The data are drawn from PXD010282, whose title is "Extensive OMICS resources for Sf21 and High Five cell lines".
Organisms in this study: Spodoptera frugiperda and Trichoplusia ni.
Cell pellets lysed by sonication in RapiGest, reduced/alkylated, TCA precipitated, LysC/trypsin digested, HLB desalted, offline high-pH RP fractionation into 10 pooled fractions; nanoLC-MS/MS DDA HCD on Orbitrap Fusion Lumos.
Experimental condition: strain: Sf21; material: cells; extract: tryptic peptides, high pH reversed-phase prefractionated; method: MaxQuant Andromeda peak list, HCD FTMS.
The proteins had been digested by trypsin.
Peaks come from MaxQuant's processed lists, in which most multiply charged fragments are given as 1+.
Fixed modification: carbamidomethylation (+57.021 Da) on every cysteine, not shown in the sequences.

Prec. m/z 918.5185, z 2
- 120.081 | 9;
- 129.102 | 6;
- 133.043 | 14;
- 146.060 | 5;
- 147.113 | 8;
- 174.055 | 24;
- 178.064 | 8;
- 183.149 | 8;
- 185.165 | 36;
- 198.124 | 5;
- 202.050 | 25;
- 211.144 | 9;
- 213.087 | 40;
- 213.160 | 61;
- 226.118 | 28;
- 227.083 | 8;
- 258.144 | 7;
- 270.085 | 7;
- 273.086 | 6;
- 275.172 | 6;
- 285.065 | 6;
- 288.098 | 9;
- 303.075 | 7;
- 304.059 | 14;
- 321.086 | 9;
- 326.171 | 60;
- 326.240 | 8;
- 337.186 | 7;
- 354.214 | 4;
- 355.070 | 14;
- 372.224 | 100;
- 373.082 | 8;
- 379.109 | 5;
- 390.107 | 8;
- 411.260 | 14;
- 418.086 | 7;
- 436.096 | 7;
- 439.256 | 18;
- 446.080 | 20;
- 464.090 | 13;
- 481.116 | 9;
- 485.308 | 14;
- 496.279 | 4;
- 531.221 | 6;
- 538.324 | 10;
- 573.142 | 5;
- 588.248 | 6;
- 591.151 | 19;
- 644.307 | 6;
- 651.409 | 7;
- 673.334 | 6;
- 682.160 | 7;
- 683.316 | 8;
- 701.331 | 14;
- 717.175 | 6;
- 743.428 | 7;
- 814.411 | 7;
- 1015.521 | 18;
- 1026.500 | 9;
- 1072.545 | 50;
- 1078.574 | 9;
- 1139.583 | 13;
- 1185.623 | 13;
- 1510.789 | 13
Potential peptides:
#1 VLLPDLLGPSCSVIPQK	confident
Formula: C83H142N20O24S
Calculated monoisotopic mass: 1835.0227 Da
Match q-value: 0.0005
Order not shown by the fragments: V1-L2, P4-D5, P9-V13
Assigned peaks: {"y1-H2O+": 129.102, "immonium C(cam)": 133.043, "y1+": 147.113, "a2+": 185.165, "b2+": 213.160, "y2-NH3+": 258.144, "y2+": 275.172, "int. LPD": 326.171, "b3+": 326.240, "y3-H2O+": 354.214, "y3+": 372.224, "int. LLPD": 439.256, "y4+": 485.308, "int. PDLLG": 496.279, "int. PSCSV": 531.221, "b5+": 538.324, "int. PSCSVI": 644.307, "b6+": 651.409, "y7-NH3+": 814.411, "y9+": 1015.521, "y10+": 1072.545, "y11+": 1185.623, "y14+": 1510.789}